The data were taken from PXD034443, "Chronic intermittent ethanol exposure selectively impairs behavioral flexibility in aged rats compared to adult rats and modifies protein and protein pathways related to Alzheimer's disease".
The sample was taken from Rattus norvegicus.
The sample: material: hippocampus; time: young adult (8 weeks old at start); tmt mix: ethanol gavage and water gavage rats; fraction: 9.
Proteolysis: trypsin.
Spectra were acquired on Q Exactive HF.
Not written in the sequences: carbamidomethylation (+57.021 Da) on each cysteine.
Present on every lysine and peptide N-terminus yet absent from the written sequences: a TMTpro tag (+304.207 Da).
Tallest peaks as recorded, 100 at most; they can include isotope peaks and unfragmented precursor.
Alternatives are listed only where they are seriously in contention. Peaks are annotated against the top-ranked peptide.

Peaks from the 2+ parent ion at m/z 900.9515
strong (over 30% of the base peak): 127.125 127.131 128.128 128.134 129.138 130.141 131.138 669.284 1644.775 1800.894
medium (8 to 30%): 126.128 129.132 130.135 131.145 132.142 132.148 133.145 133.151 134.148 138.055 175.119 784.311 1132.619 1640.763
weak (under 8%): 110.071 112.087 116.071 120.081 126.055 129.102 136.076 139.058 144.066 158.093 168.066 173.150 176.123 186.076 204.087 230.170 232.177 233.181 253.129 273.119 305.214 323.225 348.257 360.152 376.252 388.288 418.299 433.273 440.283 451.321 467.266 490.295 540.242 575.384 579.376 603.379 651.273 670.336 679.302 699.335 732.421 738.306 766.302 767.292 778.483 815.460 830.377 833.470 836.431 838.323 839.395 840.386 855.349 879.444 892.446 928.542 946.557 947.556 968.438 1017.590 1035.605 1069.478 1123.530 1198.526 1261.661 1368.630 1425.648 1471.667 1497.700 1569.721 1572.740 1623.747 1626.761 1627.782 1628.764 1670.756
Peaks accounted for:
175.119,y1+ +R
540.242,y4+ +YSD
669.284,y5+ +E
784.311,y6+ +N[Deamidated]
855.349,y7+ +A
968.438,y8+ +I
1069.478,y9+ +T
1198.526,y10+ +E
1368.630,y12+ +GI
1425.648,y13+ +G
376.252,b1+ +A
433.273,b2+ +G
490.295,b3+ +G
603.379,b4+ +I
732.421,b5+ +E
833.470,b6+ +T
946.557,b7+ +I
1017.590,b8+ +A
1132.619,b9+ +N[Deamidated]
1261.661,b10+ +E
158.093,y1-NH3+
273.119,y2-NH3+
360.152,y3-NH3+
651.273,y5-H2O+
766.302,y6-H2O+
767.292,y6-NH3+
838.323,y7-NH3+
815.460,b6-H2O+
928.542,b7-H2O+
348.257,a1+
575.384,a4+
892.446,precursor-NH3++
1800.894,precursor+
112.087,immonium R-NH3
136.076,immonium Y
305.214,whole tag
126.128,tag reporter
127.125,tag reporter
127.131,tag reporter
128.128,tag reporter
128.134,tag reporter
129.132,tag reporter
129.138,tag reporter
130.135,tag reporter
130.141,tag reporter
131.138,tag reporter
131.145,tag reporter
132.142,tag reporter
132.148,tag reporter
133.145,tag reporter
133.151,tag reporter
134.148,tag reporter
176.123,y1+ M+1
947.556,b7+ M+1
Candidates: {"AGGIETIAN[Deamidated]EYSDR": "99%"}
Mods: deamidation on N9
Formula: C70[13C]7H122N18[15N]2O29
Precursor error: +1.2 ppm
Share of listed intensity explained: 79%
Bonds covered: 11 of 13
Source protein: Heat shock 70 kDa protein 4 (Hspa4, O88600)
Taxon: Rattus norvegicus
Stretches of unproven order: Y11-D13